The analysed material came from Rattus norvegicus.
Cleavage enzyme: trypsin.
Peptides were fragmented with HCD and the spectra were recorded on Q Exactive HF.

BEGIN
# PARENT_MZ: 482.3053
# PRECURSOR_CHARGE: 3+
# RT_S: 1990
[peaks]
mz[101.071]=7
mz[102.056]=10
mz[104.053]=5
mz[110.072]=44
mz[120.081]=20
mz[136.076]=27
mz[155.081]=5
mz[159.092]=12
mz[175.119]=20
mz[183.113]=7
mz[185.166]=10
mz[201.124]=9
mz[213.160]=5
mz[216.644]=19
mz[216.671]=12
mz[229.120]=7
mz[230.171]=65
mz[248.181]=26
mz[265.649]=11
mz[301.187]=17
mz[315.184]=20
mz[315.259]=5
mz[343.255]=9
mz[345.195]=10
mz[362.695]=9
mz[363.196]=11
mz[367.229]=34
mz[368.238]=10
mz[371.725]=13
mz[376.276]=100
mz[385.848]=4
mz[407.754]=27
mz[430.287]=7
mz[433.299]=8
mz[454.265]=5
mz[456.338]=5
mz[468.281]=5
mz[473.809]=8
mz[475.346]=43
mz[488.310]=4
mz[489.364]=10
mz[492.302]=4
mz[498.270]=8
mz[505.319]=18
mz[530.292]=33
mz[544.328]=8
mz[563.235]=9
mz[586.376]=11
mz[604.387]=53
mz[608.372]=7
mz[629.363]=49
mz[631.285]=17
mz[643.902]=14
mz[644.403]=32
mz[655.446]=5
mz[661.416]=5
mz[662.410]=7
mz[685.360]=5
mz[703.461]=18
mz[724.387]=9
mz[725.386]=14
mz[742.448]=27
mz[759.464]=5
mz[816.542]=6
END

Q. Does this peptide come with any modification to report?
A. Yes, list a TMT 6/10/11-plex tag on the N-terminus and a TMT 6/10/11-plex tag on K8.

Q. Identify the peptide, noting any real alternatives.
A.
  [+229.1629]-HYVLVEVK[+229.1629]: 99%

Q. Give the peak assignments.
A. E immonium at 102.056, H immonium at 110.072, Y immonium at 136.076, internal VL-CO at 185.166, internal VE-CO at 201.124, internal VL at 213.160, internal VE at 229.120, cleaved tag at 230.171, b2++ at 265.649, b3++ at 315.184, b1 at 367.229, b4++ at 371.725, y1 at 376.276, y2 at 475.346, b2 at 530.292, y3-H2O at 586.376, y3 at 604.387, b3 at 629.363, y4 at 703.461, b4 at 742.448, y5 at 816.542

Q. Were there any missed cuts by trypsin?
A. None were missed.

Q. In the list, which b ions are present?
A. b1, b2, b3 and b4.